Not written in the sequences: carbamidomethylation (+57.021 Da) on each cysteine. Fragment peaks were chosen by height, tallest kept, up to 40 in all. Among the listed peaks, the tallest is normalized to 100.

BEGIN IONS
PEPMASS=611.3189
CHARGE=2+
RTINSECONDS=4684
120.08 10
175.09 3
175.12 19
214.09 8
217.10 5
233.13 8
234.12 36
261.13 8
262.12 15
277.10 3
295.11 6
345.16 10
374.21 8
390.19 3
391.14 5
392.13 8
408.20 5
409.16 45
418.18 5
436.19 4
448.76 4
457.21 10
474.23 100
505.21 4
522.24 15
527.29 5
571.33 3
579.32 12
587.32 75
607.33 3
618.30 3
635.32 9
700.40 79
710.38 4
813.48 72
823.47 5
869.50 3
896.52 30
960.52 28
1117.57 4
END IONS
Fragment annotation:
Imm-F 120.08
y1 175.12
int. M[+15.9949]L-CO 233.13
a2 234.12
int. M[+15.9949]L 261.13
b2 262.12
int. FM[+15.9949] 295.11
b3-CH4SO 345.16
int. M[+15.9949]LL 374.21
b3-H2O 391.14
b3-NH3 392.13
int. FM[+15.9949]L 408.20
b3 409.16
y4-NH3 457.21
y4 474.23
b4-NH3 505.21
b4 522.24
b5-CH4SO 571.33
prec-CH4SO++ 579.32
y5 587.32
a5 607.33
b5-NH3 618.30
b5 635.32
y6 700.40
y7 813.48
y8-CH4SO 896.52
y8 960.52
Top candidate: NFM[+15.9949]LLLPSDR, confident, 99%
Formula: C54H88N14O16S
Theoretical neutral mass: 1220.6223 Da
Bonds covered: 6 of 9

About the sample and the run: The sample was obtained from Lathyrus oleraceus. Sample conditions: material: chloroplast membrane fraction; extract: sucrose gradient membrane fraction, in-gel tryptic digest. Digest: trypsin. Instrument of acquisition: Orbitrap Eclipse.